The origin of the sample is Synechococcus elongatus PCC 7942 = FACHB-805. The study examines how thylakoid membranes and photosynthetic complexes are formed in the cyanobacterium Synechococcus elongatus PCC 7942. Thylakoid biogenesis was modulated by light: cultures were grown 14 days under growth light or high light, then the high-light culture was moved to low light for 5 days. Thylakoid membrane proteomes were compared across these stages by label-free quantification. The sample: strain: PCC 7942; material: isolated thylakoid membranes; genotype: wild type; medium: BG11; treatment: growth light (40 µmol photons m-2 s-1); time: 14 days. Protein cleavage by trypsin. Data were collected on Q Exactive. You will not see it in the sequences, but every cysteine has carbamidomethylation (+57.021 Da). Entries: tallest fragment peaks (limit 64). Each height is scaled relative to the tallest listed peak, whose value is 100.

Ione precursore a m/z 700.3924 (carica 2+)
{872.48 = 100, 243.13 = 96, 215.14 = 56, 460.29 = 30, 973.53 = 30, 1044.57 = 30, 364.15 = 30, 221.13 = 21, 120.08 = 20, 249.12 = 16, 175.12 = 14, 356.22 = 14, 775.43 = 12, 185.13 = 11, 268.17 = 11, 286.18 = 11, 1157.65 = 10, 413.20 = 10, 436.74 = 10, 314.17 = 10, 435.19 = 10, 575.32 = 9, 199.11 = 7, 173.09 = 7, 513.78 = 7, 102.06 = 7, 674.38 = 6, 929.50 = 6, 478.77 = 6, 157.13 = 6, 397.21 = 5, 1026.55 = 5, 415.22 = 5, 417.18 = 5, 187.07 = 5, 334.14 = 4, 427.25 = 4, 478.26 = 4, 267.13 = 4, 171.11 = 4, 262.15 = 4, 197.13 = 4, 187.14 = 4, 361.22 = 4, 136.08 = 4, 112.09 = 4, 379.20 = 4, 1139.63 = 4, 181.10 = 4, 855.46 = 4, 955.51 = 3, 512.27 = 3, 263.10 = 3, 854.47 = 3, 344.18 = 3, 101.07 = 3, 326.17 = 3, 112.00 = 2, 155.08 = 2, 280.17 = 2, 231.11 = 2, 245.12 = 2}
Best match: LELATPTVDVVSR
Probability: 0.99
Calculated monoisotopic mass: 1398.7718 Da | Error: -1.1 ppm | Matched intensity: 77% | Organism: Synechococcus elongatus
Fragment matches: 175.12 [y1+], 262.15 [y2+], 361.22 [y3+], 460.29 [y4+], 575.32 [y5+], 674.38 [y6+], 775.43 [y7+], 872.48 [y8+], 436.74 [y8++], 973.53 [y9+], 1044.57 [y10+], 1157.65 [y11+], 243.13 [b2+], 356.22 [b3+], 427.25 [b4+], 245.12 [y2-NH3+], 854.47 [y8-H2O+], 855.46 [y8-NH3+], 955.51 [y9-H2O+], 478.26 [y9-H2O++], 1026.55 [y10-H2O+], 513.78 [y10-H2O++], 1139.63 [y11-H2O+], 215.14 [a2+], 155.08 [AT-H2O internal], 157.13 [LA-CO internal], 171.11 [TP-CO internal], 173.09 [AT internal], 181.10 [TP-H2O internal], 185.13 [LA internal], 199.11 [TP internal], 268.17 [LAT-H2O internal], 286.18 [LAT internal], 314.17 [ELA internal], 413.20 [PTVD internal], 415.22 [ELAT internal], 512.27 [PTVDV internal], 102.06 [imm(E)], 112.09 [imm(R-NH3)]